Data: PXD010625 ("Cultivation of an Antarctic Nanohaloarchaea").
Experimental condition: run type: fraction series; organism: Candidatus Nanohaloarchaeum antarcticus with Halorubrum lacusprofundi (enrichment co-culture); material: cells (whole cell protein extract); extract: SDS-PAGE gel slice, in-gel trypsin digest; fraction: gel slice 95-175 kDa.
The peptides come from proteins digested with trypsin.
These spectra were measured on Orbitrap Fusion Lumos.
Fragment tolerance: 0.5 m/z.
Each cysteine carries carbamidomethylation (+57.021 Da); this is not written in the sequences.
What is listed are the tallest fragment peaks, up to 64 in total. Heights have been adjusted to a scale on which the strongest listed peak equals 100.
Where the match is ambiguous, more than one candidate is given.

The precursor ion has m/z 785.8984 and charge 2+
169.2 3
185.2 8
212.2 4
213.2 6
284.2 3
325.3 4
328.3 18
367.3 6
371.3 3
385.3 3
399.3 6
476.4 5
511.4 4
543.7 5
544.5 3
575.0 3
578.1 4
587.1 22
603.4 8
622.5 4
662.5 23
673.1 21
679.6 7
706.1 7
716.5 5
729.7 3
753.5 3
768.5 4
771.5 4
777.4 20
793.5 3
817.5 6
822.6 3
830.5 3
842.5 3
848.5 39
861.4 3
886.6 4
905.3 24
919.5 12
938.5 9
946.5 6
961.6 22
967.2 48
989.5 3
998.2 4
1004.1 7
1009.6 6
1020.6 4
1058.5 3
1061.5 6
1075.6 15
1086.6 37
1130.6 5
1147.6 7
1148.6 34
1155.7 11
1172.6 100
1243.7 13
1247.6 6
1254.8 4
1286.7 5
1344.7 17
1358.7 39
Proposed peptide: LVDAPNLADGEAVMR (prob. 0.99)
Modifications: none; Molecular formula: C66H111N19O23S; Precursor error: +0.1 ppm; Share of listed intensity explained: 56%; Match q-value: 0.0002; Order taken from the database: L1-V2, G10-E11, A12-R15
Peaks accounted for:
185.2	a2
213.2	b2
328.3	b3
371.3	a4
399.3	b4
476.4	y4
587.1	y11^2
622.5	y12^2
662.5	y6
777.4	y7
830.5	y8-H2O
848.5	y8
938.5	a10
961.6	y9
1058.5	y10-NH3
1075.6	y10
1148.6	b12-H2O
1155.7	y11-NH3
1172.6	y11
1243.7	y12
1247.6	b13-H2O
1358.7	y13